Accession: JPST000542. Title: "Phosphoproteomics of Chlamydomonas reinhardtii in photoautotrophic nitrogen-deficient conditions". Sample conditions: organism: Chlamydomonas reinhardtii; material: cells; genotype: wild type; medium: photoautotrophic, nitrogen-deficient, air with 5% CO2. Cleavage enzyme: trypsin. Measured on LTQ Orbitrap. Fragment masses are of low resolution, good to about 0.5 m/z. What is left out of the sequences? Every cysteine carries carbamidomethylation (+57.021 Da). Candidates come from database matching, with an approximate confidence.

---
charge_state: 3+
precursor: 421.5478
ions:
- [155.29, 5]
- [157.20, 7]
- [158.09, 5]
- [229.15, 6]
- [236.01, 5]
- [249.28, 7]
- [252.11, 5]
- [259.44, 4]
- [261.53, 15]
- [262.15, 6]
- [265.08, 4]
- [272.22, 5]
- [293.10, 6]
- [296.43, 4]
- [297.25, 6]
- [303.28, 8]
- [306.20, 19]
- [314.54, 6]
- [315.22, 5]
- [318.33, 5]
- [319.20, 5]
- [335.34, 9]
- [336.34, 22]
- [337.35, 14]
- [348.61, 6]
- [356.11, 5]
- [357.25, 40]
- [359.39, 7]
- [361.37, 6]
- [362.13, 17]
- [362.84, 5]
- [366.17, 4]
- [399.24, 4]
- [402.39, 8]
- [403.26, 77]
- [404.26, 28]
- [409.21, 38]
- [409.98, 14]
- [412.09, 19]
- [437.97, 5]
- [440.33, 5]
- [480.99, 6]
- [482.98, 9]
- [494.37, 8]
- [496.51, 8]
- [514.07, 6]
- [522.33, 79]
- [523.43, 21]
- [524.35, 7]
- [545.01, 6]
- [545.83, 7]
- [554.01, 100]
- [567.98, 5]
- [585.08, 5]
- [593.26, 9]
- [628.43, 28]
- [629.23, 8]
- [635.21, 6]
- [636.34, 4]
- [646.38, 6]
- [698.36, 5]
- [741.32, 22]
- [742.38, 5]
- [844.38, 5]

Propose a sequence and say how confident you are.
GVDLDQLLDM[Oxidation]K (95%)

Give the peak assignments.
b2+ 157.20
y4++ 261.53
b3+ 272.22
y5++ 318.33
a4+ 357.25
y3+ 409.21
y8++ 496.51
y4+ 522.33
y4+ 13C 523.43
y9++ 554.01
b6+ 628.43
b7+ 741.32
b7+ 13C 742.38